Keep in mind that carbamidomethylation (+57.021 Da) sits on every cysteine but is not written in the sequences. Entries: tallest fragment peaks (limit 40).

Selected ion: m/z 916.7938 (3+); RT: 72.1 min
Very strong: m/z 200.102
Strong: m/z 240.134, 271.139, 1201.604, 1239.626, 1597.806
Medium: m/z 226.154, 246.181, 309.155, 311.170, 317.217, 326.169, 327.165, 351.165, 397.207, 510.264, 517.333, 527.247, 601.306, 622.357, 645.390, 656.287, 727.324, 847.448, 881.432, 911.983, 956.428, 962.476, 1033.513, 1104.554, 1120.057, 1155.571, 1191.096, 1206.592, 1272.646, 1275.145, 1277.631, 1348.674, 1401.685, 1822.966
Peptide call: AQAPAASAEEPKPVEAPAAN(+0.98)SDQTVAVK (99%)
Formula: C117H190N32O44; Calculated mass: 2747.3614 Da; Precursor mass error: -0.7 ppm; Residues whose order the peaks leave open: A1-Q2, S7-E10, P11-K12, P13-V14, S21-D22, T24-V25, V27-K28
Peak labels:
y2 246.181
y3 317.217
y5 517.333
y6 645.390
y8 847.448
y9 962.476
y10 1033.513
y11 1104.554
y12 1201.604
y12²⁺ 601.306
y13 1272.646
y14 1401.685
y16 1597.806
y18 1822.966
y18²⁺ 911.983
y22²⁺ 1120.057
y23²⁺ 1155.571
y24²⁺ 1191.096
y25²⁺ 1239.626
y26²⁺ 1275.145
b2 200.102
b3 271.139
b6 510.264
b4-NH3 351.165
PK internal 226.154
APA internal 240.134
APAA internal 311.170
PVE internal 326.169
PAAS internal 327.165
PVEA internal 397.207
PAASAE internal 527.247
PKPVEA internal 622.357

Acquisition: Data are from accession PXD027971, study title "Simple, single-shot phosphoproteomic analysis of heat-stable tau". Organisms in this study: Macaca mulatta and Rattus norvegicus. Sample details: material: dorsolateral prefrontal cortex; time: 28.6 years of age; age group: aged; extract: heat-stable fraction, total lysate (unenriched). The proteins underwent trypsin digestion. Instrument of acquisition: Q Exactive.